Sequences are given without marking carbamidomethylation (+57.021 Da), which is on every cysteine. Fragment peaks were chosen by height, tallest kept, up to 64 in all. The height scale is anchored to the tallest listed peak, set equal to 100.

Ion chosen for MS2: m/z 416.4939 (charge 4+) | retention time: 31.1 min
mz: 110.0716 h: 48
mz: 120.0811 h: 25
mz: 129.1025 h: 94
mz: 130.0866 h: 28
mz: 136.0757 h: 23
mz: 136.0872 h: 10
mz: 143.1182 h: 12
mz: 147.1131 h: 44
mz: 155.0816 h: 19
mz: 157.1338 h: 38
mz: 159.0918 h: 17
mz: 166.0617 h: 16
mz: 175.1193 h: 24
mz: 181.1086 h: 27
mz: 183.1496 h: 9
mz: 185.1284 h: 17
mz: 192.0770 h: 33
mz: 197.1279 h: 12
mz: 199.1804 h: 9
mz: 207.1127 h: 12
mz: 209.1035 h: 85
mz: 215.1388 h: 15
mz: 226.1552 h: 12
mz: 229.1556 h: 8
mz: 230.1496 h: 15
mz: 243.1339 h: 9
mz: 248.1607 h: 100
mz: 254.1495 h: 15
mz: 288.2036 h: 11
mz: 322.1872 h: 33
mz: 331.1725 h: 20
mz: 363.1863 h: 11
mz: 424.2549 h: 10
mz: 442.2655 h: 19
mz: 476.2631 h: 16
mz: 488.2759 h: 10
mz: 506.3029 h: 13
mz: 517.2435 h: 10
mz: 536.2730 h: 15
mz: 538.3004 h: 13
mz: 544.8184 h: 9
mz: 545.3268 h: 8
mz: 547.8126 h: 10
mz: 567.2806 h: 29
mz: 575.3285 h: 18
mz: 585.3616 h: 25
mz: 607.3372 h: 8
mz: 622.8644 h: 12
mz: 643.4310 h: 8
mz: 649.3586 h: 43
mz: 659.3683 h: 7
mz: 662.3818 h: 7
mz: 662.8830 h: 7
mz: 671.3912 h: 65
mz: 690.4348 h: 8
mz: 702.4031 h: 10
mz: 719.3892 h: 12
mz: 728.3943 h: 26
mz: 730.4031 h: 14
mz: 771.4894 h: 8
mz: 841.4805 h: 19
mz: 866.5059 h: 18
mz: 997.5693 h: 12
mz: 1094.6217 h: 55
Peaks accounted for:
147.1131 y1+
248.1607 y2+
363.1863 y3+
488.2759 y8++
544.8184 y9++
622.8644 y11++
671.3912 y12++
185.1284 b2+
322.1872 b3+
476.2631 b5+
575.3285 b6+
129.1025 y1-H2O+
130.0866 y1-NH3+
230.1496 y2-H2O+
662.3818 y12-H2O++
662.8830 y12-NH3++
157.1338 a2+
254.1495 internal PGV
110.0716 immonium H
Top hit: LAHPGVITRIEIDTK, 99%
PTMs: none
Calculated mass: 1661.9465 Da
Share of listed intensity explained: 42%
Cleavages seen: 9 of 14
Neutral mass: 1661.946 Da
Order not fixed by the main ion series: L1-A2, T8-I12

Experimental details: Experimental condition: run type: standard. Ions fragmented via HCD. The peptides are synthetic standards.